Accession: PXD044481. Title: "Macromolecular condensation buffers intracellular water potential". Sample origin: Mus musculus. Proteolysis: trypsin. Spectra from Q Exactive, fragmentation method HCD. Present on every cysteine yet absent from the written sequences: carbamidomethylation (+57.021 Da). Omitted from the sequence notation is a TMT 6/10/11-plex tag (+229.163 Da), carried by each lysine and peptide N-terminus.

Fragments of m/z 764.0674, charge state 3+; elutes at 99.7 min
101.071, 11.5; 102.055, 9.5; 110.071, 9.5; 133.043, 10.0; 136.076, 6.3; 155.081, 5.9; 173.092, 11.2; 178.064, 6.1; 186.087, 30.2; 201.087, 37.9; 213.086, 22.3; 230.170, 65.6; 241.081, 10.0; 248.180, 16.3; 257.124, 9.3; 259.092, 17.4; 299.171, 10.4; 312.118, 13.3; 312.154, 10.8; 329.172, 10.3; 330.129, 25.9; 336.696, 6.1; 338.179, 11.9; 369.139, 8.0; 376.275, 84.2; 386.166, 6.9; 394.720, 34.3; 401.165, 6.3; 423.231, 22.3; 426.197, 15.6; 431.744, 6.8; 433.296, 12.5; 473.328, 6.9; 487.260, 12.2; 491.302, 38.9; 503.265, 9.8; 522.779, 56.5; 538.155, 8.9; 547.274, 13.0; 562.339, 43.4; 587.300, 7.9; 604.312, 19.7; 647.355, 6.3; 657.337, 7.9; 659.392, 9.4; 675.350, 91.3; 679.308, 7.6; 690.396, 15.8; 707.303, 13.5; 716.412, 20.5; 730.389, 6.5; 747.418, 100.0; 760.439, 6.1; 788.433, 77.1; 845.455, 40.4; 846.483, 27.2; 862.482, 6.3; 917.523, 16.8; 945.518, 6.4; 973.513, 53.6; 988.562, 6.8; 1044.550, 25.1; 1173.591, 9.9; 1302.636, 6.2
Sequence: SGETALGQAEEAAVGQADK
Confidence in the match: very high
Modified residues: only the fixed ones
Explained intensity: 73%
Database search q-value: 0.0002
Protein: A-kinase anchor protein 5 (Akap5, D3YVF0)
Position in protein: 299-317
Order not shown by the fragments: S1-E3
Identified fragments: 747.418 y5 | 675.350 b5 | 376.275 y1 | 788.433 b6 | 230.170 cleaved tag | 973.513 b8 | 562.339 y3 | 845.455 b7 | 491.302 y2 | 201.087 int. AE | 186.087 int. GQ | 846.483 y6 | 330.129 int. AEE | 1044.550 b9 | 604.312 b4 | 259.092 int. EE | 917.523 y7 | 690.396 y4 | 312.118 int. AEE-H2O | 101.071 immonium Q | 173.092 int. TA | 299.171 int. LGQ | 241.081 int. EE-H2O | 1173.591 b10 | 503.265 b3 | 102.055 immonium E | 257.124 int. GQA | 657.337 b5-H2O | 386.166 int. GQAE | 988.562 y8 | 730.389 y5-NH3 | 945.518 a8 | 401.165 int. AEEA | 647.355 a5 | 1302.636 b11 | 760.439 a6 | 336.696 y4-H2O^2 | 155.081 int. TA-H2O